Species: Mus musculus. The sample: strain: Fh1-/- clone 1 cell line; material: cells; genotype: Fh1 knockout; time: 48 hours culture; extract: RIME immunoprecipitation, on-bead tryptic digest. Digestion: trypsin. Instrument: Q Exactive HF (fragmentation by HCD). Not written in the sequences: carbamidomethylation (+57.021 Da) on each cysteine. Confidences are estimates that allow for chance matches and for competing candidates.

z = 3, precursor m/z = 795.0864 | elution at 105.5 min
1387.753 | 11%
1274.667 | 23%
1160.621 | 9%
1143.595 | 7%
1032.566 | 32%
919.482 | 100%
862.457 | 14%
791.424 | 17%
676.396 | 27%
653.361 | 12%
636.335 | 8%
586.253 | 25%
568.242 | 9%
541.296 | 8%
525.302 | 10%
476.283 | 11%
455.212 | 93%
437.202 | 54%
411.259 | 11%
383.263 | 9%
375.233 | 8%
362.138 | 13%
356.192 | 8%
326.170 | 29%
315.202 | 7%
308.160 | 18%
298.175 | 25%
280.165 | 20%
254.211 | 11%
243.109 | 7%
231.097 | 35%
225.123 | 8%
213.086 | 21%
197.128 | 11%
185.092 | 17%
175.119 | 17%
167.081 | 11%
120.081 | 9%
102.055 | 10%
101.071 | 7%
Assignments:
101.071  imm(Q)
102.055  imm(E)
167.081  internal-PS-H2O
175.119  y1
185.092  internal-PS
197.128  a2
213.086  internal-TE-H2O
225.123  b2
231.097  internal-TE
243.109  internal-NQ
298.175  a3
308.160  b3-H2O
326.170  b3
356.192  internal-LNQ
362.138  internal-TEM
375.233  y3
411.259  internal-LPSI
437.202  b4-H2O
455.212  b4
476.283  y4
525.302  internal-PSILN
568.242  b5-H2O
586.253  b5
653.361  internal-PSILNQ
676.396  y6
791.424  y7
862.457  y8
919.482  y9
1032.566  y10
1143.595  y11-NH3
1160.621  y11
1274.667  y12
1387.753  y13
Likeliest peptide: [Gln->pyro-Glu]-QLTEMLPSILNQLGADSLTSLR
Estimated confidence: near certain
Formula: C103H175N27O35S
Precursor error: -3.8 ppm
Matched intensity: 91%
Bonds covered: 15 of 21
Protein match: Transcription factor BTF3 (Btf3, Q64152)
Residues the ladder does not order: Q1-L2, L6-I9, S17-L18, S20-L21